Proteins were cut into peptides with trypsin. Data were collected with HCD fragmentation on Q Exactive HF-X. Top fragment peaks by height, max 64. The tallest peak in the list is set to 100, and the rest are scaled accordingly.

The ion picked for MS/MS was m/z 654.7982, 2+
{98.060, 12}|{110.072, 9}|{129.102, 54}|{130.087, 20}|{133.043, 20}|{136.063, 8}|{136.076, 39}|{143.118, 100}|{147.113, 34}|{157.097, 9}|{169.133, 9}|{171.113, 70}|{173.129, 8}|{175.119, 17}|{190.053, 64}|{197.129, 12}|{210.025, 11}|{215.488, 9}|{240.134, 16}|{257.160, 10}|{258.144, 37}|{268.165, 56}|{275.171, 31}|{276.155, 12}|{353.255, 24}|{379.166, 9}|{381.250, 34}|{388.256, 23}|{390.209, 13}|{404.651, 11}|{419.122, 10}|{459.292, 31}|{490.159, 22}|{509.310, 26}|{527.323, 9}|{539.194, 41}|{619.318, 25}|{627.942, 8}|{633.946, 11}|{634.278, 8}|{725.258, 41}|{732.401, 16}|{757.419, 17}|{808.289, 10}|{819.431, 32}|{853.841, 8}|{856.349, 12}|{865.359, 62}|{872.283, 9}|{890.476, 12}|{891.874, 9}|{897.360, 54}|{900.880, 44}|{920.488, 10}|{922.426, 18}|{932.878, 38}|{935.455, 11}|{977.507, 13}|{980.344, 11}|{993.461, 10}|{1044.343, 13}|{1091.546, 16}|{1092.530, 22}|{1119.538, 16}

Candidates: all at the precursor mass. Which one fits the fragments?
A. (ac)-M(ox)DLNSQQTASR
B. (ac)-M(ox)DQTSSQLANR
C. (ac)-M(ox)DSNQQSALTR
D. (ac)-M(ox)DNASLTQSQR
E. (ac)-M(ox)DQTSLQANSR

Select D ((ac)-M(ox)DNASLTQSQR). Matches (b and y ions) = 3 for A, 3 for B, 3 for C, 10 for D and 3 for E.

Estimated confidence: confident
What each peak is: 175.12: y1; 190.05: b1; 390.21: y3; 419.12: b3; 490.16: b4; 619.32: y5; 732.40: y6; 819.43: y7; 890.48: y8; 1119.54: y10